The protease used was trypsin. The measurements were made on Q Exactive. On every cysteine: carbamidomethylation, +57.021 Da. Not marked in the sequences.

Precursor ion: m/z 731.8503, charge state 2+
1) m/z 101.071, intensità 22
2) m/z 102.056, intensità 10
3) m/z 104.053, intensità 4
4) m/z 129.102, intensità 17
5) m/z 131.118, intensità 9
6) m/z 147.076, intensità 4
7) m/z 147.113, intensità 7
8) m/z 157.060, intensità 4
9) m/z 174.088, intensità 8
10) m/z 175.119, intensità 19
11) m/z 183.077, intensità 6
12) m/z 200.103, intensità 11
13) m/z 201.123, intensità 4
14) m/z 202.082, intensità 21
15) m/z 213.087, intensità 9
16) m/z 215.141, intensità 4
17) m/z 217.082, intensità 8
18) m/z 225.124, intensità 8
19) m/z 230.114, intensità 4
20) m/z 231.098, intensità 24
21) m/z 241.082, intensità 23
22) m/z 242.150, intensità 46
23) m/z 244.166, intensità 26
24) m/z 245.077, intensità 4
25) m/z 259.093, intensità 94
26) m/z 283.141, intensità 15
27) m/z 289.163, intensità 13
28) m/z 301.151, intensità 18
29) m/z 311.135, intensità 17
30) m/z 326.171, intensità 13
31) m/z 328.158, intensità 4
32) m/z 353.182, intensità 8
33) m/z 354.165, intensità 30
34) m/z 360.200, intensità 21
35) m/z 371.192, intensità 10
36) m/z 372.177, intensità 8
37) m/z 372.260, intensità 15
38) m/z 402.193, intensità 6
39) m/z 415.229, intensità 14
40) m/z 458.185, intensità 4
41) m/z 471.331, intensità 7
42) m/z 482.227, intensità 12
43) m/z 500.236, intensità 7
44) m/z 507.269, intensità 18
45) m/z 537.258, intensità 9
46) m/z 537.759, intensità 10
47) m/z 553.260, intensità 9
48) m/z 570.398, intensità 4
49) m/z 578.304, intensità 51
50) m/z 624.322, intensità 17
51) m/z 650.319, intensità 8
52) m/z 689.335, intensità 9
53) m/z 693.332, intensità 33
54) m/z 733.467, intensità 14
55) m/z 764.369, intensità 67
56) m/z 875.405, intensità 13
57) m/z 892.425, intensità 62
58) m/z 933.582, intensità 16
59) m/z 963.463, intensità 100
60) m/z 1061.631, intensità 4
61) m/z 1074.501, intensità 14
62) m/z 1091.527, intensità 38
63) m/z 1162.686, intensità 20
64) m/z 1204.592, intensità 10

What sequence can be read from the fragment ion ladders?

Neutral precursor mass: 1461.686 Da, from m/z 731.8503 at charge 2+.

Reading from the C-terminal end, the y series starts at water plus a proton (19.018):
y1 175.119: +156.101 = R
y2 289.163: +114.044 = N
y3 360.200: +71.037 = A
y4 507.269: +147.069 = F
y5 578.304: +71.035 = A
y6 693.332: +115.028 = D
y7 764.369: +71.037 = A
y8 892.425: +128.056 = Q
y9 963.463: +71.038 = A
y10 1091.527: +128.064 = Q
End of the y ladder to MH+: 371.17 = residues left unassigned

b ladder, read from the N-terminal end, beginning with a proton (1.007):
b2 259.093: +258.086 = possibly E + E
b3 372.177: +113.084 = L/I
b4 500.236: +128.059 = Q

The steps fix <gap 258.086>LQAQADAFANR, where a mass stands for residues that they leave open. Read L as L or I.

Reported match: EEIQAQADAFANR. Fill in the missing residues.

EE accounts for the 258.086 gap (calc. 258.085).
Whole peptide: calculated 1461.685 Da, measured 1461.686.

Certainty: confident
Annotated peaks:
  175.119 y1
  289.163 y2
  360.200 y3
  507.269 y4
  578.304 y5
  693.332 y6
  764.369 y7
  892.425 y8
  963.463 y9
  1091.527 y10
  259.093 b2
  372.177 b3
  500.236 b4
  875.405 y8-17
  1074.501 y10-17
  537.258 y10-18^2
  241.082 b2-18
  354.165 b3-18
  553.260 b5-18
  102.056 a1
  231.098 a2
  200.103 internal-QA
  242.150 internal-IQ
  353.182 internal-EIQ-18
  371.192 internal-EIQ
  101.071 imm(Q)
  537.759 y10-18^2 iso1